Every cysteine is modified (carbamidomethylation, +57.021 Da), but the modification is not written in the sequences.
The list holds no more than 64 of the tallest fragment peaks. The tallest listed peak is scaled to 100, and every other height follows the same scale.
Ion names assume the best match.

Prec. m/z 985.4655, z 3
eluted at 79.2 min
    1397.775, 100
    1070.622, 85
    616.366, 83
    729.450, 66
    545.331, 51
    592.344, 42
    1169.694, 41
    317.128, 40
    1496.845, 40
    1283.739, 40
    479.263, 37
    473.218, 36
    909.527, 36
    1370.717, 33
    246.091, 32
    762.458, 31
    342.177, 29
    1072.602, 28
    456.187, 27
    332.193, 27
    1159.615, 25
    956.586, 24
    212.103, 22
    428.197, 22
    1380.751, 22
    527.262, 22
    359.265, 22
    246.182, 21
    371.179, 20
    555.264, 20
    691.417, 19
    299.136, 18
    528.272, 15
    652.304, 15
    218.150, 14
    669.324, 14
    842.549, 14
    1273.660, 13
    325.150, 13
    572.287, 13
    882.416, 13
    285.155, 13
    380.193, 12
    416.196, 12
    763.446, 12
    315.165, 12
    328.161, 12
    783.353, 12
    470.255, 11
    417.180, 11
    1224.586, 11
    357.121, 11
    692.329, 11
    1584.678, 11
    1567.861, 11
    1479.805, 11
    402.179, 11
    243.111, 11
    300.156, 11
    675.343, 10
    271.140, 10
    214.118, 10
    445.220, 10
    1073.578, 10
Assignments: y2 = 218.150, y3 = 332.193, y4 = 479.263, y5 = 592.344, y6 = 691.417, y7 = 762.458, y8 = 909.527, y9 = 1072.602, y10 = 1159.615, y11 = 1273.660, y12 = 1370.717, b2 = 214.118, b3 = 271.140, b5 = 528.272, b6 = 675.343, b14 = 1584.678, y3-NH3 = 315.165, b7-NH3²⁺ = 380.193, internal PNS = 299.136
Candidate: VNGKEFTFTNCDGNPNSYFAVLFNAK 99%
Modified residues: only the fixed ones
Elemental formula: C133H192N34O41S
Theoretical neutral mass: 2953.3705 Da
Precursor mass error: +1.4 ppm
Share of listed intensity explained: 26%
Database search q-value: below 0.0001
Protein: Sushi domain-containing protein (DPMN_100300, A0A9D4LH93)
Measured neutral mass: 2953.375 Da
Likely also present: GVMNAVNNVNNIIAGELVK (2+), giving y2 = 246.182, y3 = 359.265, b4 = 402.179, b5 = 473.218, y5 = 545.331, b6 = 572.287, y6 = 616.366, y7 = 729.450, y10 = 1070.622, y11 = 1169.694, y12 = 1283.739, y13 = 1397.775, y14 = 1496.845

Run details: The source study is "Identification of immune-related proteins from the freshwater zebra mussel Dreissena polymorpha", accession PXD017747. The sample is from Dreissena polymorpha. The protease used was trypsin. Mass spectrometer: Q Exactive HF.